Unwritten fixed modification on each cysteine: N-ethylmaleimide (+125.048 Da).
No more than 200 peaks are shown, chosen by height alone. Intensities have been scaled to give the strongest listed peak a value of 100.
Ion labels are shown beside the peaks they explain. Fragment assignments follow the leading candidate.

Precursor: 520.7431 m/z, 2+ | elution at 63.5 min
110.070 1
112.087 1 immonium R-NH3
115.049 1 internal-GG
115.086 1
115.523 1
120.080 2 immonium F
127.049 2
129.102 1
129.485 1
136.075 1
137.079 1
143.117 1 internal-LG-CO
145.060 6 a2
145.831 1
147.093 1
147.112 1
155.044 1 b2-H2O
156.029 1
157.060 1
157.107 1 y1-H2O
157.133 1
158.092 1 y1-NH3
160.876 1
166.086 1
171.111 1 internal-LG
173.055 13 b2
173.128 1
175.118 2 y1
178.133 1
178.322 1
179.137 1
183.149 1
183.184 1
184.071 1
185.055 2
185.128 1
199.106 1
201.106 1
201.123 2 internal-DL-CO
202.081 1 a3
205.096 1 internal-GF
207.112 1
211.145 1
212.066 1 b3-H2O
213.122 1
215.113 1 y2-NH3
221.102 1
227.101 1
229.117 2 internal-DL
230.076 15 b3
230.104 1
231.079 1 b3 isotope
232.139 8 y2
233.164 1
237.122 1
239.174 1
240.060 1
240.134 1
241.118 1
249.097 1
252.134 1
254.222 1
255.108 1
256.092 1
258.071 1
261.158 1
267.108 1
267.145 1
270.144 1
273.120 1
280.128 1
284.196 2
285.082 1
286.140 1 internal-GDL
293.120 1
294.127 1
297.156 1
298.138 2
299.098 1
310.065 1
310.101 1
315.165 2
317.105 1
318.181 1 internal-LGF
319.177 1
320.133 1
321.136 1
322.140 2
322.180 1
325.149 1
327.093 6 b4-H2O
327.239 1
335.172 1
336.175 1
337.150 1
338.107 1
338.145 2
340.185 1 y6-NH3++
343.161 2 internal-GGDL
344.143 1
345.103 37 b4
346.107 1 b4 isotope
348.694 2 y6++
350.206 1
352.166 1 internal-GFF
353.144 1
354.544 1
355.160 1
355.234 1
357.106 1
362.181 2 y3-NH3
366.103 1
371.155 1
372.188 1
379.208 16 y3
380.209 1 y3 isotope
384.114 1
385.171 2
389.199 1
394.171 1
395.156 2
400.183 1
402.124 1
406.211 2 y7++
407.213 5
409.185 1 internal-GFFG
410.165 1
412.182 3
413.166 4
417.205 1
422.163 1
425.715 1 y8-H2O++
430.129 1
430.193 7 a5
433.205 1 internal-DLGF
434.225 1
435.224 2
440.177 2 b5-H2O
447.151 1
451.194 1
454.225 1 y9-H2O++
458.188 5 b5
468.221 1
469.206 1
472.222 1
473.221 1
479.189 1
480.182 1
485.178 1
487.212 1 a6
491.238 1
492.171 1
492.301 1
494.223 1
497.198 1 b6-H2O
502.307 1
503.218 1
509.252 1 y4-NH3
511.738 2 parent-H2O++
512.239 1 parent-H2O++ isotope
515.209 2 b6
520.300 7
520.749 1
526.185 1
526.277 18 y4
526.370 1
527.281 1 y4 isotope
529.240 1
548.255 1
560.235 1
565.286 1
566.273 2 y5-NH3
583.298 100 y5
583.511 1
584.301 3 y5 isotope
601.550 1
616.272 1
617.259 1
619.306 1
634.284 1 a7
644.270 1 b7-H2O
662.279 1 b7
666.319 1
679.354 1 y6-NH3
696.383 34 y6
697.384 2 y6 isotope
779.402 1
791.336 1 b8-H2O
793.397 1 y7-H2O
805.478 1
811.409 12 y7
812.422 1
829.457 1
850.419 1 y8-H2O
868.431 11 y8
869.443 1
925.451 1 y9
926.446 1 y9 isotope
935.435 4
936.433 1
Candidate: DGGDLGFFGR, firm, 99%
Modifications: none
Monoisotopic mass: 1039.4723 Da
Matched intensity: 77%
Bonds covered: 9 of 9
Residues the ladder does not order: none

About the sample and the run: Species listed for the study: Yarrowia lipolytica and Rhodotorula toruloides. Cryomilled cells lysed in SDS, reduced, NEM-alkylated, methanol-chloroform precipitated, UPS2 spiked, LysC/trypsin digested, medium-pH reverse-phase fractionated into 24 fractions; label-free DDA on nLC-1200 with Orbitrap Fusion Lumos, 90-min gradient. The sample: strain: IFO0880; material: cells; method: label-free data-dependent acquisition, Orbitrap Fusion Lumos. Peptides were generated by digestion with trypsin. MS/MS fragmentation: HCD.